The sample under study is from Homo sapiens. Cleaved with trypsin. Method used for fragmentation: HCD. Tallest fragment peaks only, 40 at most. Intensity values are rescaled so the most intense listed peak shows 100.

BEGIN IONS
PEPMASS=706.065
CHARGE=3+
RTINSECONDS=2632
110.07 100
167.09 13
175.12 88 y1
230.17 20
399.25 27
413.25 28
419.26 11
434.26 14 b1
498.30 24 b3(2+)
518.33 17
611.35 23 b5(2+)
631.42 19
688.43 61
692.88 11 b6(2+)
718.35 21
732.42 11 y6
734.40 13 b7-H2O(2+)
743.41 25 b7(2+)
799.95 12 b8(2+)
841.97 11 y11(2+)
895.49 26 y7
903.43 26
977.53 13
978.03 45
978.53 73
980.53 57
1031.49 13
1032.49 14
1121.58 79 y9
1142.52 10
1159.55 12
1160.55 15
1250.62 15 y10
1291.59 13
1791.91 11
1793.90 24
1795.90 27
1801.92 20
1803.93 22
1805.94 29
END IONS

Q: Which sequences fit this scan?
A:
1) [TMTpro]-EK[TMTpro]EPEYTLLTER: 0.99
Probably mixed in: [TMTpro]-NVLGHMQQGGAPSPFDR (3+), giving b4 688.43, y6 718.35, y9 903.43, y10 1031.49, y11 1159.55